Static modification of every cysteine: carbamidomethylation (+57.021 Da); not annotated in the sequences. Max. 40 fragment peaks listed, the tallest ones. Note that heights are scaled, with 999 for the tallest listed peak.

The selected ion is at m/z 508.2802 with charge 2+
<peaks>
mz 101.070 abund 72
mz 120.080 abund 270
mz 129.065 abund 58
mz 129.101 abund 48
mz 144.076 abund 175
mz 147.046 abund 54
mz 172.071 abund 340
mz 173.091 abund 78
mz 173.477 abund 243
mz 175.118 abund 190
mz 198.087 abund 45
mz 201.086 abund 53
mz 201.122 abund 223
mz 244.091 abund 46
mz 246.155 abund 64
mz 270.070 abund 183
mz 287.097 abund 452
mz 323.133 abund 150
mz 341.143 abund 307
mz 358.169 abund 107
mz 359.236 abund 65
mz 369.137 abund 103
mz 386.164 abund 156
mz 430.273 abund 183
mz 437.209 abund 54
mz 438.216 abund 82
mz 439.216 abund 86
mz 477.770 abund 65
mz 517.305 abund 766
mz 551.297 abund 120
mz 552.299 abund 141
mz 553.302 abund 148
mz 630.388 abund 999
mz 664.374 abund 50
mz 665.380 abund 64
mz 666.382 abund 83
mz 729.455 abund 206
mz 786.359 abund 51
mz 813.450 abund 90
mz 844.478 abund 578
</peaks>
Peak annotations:
imm Q 101.070
a1 144.076
b1 172.071
y1 175.118
int LS 201.122
y2 246.155
b2-NH3 270.070
b2 287.097
a3 358.169
y3 359.236
b3-NH3 369.137
b3 386.164
y4 430.273
y5 517.305
y6 630.388
y7 729.455
y8 844.478
Match: [Carbamyl]-QDVLSAIAR
Match probability: 85%
Modifications: carbamylation on the N-terminus; Calculated monoisotopic mass: 1014.5458 Da; Precursor error: +0.0 ppm; Bond coverage: 8 of 8; From protein: Collagen alpha-3(VI) chain-like protein (ROHU_018803, A0A498NB91); Residues: 499-507; Taxon: Labeo rohita; Observed mass: 1014.546 Da; Order not fixed by the main ion series: none

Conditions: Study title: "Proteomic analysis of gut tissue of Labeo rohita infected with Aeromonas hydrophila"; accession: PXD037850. The sample is from Labeo rohita. Conditions of this sample: material: intestine tissue; treatment: vehicle (PBS injection); time: 48 hours post infection. Cleaved with trypsin. The mass spectrometer used was Orbitrap Fusion, with HCD as the fragmentation method.